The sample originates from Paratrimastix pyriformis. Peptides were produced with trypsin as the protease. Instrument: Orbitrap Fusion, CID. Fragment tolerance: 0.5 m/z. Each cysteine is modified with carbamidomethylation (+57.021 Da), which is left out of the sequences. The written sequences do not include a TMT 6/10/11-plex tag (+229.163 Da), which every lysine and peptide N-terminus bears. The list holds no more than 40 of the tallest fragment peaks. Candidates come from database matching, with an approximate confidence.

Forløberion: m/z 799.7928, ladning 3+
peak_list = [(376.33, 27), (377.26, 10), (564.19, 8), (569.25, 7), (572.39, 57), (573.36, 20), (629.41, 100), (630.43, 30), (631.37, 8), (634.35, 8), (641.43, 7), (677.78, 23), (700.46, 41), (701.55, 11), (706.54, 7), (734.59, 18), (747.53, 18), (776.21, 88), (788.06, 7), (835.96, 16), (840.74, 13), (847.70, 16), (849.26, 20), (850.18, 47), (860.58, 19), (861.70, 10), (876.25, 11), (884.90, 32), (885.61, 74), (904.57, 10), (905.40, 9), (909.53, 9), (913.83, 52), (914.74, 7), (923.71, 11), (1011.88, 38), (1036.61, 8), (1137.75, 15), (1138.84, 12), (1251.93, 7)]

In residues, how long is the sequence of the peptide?
Length: 19 residues.

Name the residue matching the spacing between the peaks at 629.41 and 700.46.
A gap of 71.05 fits alanine (A), residue mass 71.04.

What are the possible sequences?
IFGSILGGYLDQGFAGPVK, 99%

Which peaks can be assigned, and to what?
376.33 [y1]; 569.25 [b9++]; 572.39 [y3]; 573.36 [y3 isotope]; 629.41 [y4]; 630.43 [y4 isotope]; 634.35 [b4]; 700.46 [y5]; 701.55 [y5 isotope]; 747.53 [b5]; 776.21 [b13++]; 840.74 [b14-H2O++]; 847.70 [y6]; 860.58 [b6]; 861.70 [b6 isotope]; 876.25 [b15-H2O++]; 884.90 [b15++]; 904.57 [y7]; 913.83 [b16++]; 1011.88 [b18++]; 1137.75 [b9]; 1138.84 [b9 isotope]

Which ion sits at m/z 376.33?
m/z 376.33 = y1; the last residue (K), charge 1+.

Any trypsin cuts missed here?
It has none.